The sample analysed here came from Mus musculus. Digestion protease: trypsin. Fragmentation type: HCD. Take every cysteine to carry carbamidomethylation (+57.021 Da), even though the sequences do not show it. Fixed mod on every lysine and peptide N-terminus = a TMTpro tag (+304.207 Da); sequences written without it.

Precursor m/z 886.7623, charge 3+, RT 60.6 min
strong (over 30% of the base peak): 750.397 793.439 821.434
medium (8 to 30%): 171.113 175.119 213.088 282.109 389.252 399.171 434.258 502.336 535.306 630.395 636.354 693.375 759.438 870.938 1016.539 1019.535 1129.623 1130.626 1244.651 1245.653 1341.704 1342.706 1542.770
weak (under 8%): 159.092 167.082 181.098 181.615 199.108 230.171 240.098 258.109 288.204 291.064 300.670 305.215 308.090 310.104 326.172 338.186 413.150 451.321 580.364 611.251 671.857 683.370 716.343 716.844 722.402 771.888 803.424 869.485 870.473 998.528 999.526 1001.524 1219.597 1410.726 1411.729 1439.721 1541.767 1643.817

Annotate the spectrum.
171.113 internal-PT-CO | 175.119 y1 | 181.098 internal-PT-H2O | 199.108 internal-PT | 213.088 internal-PD | 240.098 internal-EQ-H2O | 258.109 internal-EQ | 288.204 y2 | 305.215 tag ion | 326.172 internal-PDL | 389.252 y3 | 434.258 b1 | 502.336 y4 | 535.306 b2 | 630.395 y5 | 636.354 b3 | 693.375 b4 | 722.402 a5 | 750.397 b5 | 759.438 y6 | 793.439 a6 | 803.424 b6-H2O | 821.434 b6 | 869.485 y7-H2O | 870.473 y7-NH3 | 998.528 y8-H2O | 999.526 y8-H2O isotope | 1001.524 b8-H2O | 1016.539 y8 | 1019.535 b8 | 1129.623 y9 | 1130.626 y9 isotope | 1219.597 b10-H3PO4 | 1244.651 y10 | 1245.653 y10 isotope | 1341.704 y11 | 1342.706 y11 isotope | 1410.726 y12-H3PO4 | 1411.729 y12-H3PO4 isotope | 1541.767 y13-H3PO4 | 1542.770 y13-H3PO4 isotope

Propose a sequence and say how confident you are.
ETTGGAPTMS[Phospho]PDLEQEQLTIR
Conf.: 99%
Could also be: -

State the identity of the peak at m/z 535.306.
The ion observed at m/z 535.306 is b2. It represents the first 2 residues (ET), charge 1+.

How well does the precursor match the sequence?
The m/z should be 886.7599 in theory, so the error is +2.7 ppm.

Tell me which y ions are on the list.
y1, y2, y3, y4, y5, y6, y8, y9, y10 and y11.

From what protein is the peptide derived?
Reticulon-3 (Rtn3, Q9ES97), residues 664 to 684.